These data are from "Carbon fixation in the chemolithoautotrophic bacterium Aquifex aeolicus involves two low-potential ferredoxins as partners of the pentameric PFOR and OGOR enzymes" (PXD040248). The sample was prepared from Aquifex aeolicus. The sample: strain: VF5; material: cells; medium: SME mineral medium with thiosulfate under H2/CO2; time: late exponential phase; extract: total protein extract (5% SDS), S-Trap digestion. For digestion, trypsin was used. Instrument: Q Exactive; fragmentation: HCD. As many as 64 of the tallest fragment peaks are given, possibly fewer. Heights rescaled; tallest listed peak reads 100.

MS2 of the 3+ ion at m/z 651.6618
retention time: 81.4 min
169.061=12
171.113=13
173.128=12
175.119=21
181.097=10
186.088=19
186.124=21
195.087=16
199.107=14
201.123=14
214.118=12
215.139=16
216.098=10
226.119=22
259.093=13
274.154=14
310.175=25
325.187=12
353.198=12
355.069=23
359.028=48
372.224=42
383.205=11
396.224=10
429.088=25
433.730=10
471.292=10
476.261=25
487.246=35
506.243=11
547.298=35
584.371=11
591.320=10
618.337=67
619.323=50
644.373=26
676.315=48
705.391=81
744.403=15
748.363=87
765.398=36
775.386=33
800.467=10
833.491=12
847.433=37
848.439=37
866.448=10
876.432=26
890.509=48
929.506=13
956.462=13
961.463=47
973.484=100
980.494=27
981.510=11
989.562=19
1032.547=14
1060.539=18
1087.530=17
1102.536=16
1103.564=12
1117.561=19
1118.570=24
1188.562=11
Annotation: 175.119 (y1 +R) | 676.315 (y5) | 775.386 (y6 +V) | 876.432 (y7 +T) | 973.484 (y8 +P) | 487.246 (y8++) | 1087.530 (y9 +N) | 195.087 (b2 +HG) | 476.261 (b5 +PAI) | 547.298 (b6 +A) | 274.154 (b6++) | 618.337 (b7 +A) | 765.398 (b8 +F) | 383.205 (b8++) | 866.448 (b9 +T) | 433.730 (b9++) | 980.494 (b10 +N) | 956.462 (y8-NH3) | 848.439 (b9-H2O) | 226.119 (internal-GPA)
Candidate: HGPAIAAFTNPTVNSYHR [99%]
Mods: none
Formula: C87H129N27O25
Mass error: -0.9 ppm
Explained intensity: 38%
Bond coverage: 11 of 17
Protein match: Glutamine synthetase (glnA, O66514)
Protein positions: 304-321
Species: Aquifex aeolicus
Observed mass: 1951.964 Da